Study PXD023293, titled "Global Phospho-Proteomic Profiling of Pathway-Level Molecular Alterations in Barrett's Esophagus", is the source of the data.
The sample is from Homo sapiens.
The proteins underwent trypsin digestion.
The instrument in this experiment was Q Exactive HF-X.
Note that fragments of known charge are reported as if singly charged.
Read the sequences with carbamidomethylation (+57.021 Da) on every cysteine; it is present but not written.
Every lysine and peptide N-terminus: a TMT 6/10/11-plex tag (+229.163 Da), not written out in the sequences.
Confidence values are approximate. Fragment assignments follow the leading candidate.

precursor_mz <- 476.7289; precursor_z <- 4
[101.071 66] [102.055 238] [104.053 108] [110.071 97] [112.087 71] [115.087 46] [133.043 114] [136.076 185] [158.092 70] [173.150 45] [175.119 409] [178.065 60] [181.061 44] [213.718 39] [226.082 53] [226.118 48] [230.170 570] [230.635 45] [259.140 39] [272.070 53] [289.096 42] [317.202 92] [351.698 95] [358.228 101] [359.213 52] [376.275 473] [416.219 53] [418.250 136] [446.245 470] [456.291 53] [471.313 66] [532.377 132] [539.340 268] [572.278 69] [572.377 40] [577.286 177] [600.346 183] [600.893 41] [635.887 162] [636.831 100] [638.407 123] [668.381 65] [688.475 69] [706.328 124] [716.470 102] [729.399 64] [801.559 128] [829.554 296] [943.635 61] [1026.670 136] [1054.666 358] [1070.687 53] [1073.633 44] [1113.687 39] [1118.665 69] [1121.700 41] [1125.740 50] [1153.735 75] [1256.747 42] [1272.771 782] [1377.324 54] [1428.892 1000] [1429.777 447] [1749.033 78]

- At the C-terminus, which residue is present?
  K = lysine.

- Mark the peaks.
  376.28 y1 +K; 539.34 y2 +Y; 668.38 y3 +E; 317.20 b1 +S; 446.25 b2 +E; 577.29 b3 +M; 706.33 b4 +E; 418.25 a2; 101.07 Imm-Q; 102.06 Imm-E; 104.05 Imm-M; 133.04 Imm-C(cam); 136.08 Imm-Y; 230.17 tag ion

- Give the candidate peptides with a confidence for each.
  - SEMECQNQEYK 99%

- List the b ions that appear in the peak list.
  b1, b2, b3 and b4.

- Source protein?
  Keratin, type I cytoskeletal 13 (KRT13, P13646), residues 379 to 389.